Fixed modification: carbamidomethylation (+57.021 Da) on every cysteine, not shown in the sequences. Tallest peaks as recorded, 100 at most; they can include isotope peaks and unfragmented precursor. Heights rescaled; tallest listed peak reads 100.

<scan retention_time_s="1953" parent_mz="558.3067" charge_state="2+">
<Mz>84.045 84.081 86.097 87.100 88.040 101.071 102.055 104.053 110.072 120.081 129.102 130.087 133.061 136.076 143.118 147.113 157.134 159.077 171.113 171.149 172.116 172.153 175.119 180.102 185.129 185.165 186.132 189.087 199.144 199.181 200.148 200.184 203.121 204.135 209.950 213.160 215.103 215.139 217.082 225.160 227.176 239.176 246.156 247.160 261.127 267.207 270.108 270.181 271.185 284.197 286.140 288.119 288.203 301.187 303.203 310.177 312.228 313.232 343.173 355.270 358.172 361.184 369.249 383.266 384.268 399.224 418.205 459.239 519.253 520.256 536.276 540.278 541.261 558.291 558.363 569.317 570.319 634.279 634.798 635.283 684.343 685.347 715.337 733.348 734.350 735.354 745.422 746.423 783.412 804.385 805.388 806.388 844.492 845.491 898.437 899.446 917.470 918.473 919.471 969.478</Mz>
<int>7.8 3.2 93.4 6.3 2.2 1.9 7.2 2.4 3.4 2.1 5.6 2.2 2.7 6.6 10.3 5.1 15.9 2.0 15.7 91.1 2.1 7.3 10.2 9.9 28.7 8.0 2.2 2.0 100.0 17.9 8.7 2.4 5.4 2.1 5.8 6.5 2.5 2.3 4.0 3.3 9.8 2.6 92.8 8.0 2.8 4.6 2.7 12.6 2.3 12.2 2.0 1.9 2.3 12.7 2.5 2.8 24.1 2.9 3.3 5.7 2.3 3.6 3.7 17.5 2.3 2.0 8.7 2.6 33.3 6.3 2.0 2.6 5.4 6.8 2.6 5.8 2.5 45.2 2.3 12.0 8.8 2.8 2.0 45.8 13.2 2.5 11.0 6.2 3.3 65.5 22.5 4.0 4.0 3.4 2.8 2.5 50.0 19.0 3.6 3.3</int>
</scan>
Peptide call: VVIAVDTGN[+0.9840]AR
Certainty: 0.99
Alternatives: -
Modifications: deamidation on N9 | Calculated mass: 1114.5982 Da | Mass error: +0.5 ppm | Intensity explained: 80% | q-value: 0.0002 | Measured neutral mass: 1114.599 Da | Order not shown by the fragments: none
Fragment ions:
mz,ion
175.119,y1
246.156,y2
361.184,y3
418.205,y4
519.253,y5
634.279,y6
733.348,y7
804.385,y8
917.470,y9
459.239,y9²⁺
199.144,b2
312.228,b3
383.266,b4
343.173,y3-H2O
715.337,y7-H2O
358.172,y7-H2O²⁺
171.149,a2
355.270,a4
143.118,AV-CO internal
157.134,IA-CO internal
159.077,TG internal
171.113,AV internal
185.129,IA internal
185.165,VI-CO internal
189.087,DT-CO internal
213.160,VI internal
215.103,VD internal
217.082,DT internal
284.197,VIA internal
286.140,AVD internal
399.224,IAVD internal
86.097,immonium L/I
88.040,immonium D
87.100,immonium L/I M+1
172.116,AV internal M+1
172.153,a2 M+1
186.132,IA internal M+1
200.148,b2 M+1
247.160,y2 M+1
313.232,b3 M+1
384.268,b4 M+1
520.256,y5 M+1
635.283,y6 M+1
734.350,y7 M+1
735.354,y7 M+2
805.388,y8 M+1
806.388,y8 M+2
918.473,y9 M+1
919.471,y9 M+2

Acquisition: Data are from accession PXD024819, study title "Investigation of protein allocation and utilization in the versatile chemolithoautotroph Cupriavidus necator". Sample organism: Cupriavidus necator H16. Conditions of this sample: strain: H16 (DSM 428); genome: GCA_000009285.2; material: whole cells; setting: chemostat steady state; medium: minimal medium, ammonium limitation (fructose carbon source); dilution rate: 0.25 per hour. The proteins underwent trypsin digestion. Recorded with HCD fragmentation (instrument: Q Exactive HF).